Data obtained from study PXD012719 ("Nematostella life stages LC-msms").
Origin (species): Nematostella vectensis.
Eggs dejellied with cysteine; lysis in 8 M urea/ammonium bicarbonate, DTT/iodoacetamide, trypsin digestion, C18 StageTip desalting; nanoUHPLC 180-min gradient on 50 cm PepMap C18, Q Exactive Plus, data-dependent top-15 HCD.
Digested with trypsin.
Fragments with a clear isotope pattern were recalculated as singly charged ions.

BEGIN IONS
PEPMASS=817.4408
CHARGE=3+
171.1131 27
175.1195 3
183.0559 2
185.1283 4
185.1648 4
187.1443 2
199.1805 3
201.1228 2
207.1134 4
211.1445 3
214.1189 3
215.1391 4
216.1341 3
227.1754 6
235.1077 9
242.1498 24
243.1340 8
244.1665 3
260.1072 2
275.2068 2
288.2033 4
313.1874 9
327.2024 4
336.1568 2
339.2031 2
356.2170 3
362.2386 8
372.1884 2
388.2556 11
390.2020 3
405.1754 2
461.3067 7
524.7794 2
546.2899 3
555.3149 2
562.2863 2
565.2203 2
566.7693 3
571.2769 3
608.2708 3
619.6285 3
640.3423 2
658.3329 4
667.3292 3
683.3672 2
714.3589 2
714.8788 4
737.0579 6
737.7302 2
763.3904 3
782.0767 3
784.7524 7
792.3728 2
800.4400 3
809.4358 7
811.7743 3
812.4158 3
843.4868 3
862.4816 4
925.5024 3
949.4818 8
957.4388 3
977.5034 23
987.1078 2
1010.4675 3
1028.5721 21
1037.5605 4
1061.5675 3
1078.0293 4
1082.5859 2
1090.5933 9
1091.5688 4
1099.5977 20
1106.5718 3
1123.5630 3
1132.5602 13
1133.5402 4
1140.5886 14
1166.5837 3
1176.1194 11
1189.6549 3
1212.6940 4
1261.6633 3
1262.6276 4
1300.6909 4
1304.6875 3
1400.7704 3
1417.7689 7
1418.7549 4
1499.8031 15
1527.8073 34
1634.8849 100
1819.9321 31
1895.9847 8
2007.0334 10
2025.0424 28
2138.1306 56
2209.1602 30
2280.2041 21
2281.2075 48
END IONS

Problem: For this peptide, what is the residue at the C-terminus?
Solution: K (lysine).

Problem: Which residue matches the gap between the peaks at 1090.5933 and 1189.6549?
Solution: Gap: 99.0616 | Match: valine (V) | Residue mass: 99.0684

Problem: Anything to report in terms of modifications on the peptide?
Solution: Yes. Reportable: carbamidomethylation on C17.

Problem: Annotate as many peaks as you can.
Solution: 171.1131 b2; 214.1189 AAA internal; 242.1498 b3; 275.2068 y2; 313.1874 b4; 327.2024 AAAL internal; 362.2386 y3; 461.3067 y4; 555.3149 b6; 737.0579 y19³⁺; 811.7743 p-NH3³⁺; 862.4816 y7; 977.5034 y8; 1090.5933 y9; 1140.5886 y20²⁺; 1176.1194 y21²⁺; 1189.6549 y10; 1261.6633 b12; 1304.6875 y11; 1417.7689 y12; 1895.9847 y16; 2007.0334 y17-H2O; 2025.0424 y17; 2138.1306 y18; 2209.1602 y19; 2280.2041 y20; 2281.2075 y20 M+1

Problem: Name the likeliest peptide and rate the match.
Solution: VAAALENNHLLDVIDQC(cam)LVSKK (secure)